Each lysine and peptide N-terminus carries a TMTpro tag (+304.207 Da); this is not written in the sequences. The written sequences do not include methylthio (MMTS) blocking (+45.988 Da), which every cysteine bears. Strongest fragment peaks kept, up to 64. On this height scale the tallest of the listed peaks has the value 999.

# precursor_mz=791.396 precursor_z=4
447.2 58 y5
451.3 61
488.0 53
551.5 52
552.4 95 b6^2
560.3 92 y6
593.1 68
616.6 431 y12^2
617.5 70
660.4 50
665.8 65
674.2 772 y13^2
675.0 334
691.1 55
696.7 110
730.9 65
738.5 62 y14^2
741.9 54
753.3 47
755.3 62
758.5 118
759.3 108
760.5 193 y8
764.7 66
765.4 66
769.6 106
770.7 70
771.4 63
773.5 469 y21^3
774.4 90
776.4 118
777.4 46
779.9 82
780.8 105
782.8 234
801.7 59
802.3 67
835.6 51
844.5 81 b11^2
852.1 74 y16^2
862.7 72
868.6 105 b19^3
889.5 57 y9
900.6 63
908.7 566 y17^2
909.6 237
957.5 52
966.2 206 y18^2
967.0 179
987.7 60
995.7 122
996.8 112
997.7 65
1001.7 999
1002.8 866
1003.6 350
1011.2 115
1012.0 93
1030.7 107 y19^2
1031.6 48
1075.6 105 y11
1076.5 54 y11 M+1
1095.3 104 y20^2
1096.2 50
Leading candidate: RQQQEEEDLNLEDRGEETVLGGGTR, probability 0.99
Calculated mass: 3161.5510 Da
Explained intensity: 37%
Bond coverage: 14 of 24
From protein: G patch domain-containing protein 4 (GPATCH4, Q5T3I0)
Precursor neutral mass: 3161.555 Da
Residues the ladder does not order: R1-Q4, N10-L11, G15-E16, T18-V19, G21-R25

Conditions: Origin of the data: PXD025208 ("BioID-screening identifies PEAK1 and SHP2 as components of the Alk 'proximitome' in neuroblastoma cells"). Sampled organism(s): Homo sapiens. Sample conditions: strain: neuroblastoma cell line expressing inducible ALK-BirA*; material: cells; extract: streptavidin pull-down of biotinylated proteins. Proteins were cut into peptides with trypsin. MS2 spectra: CID, acquired on Orbitrap Fusion Lumos. MS2 resolution: low (0.5 m/z tolerance).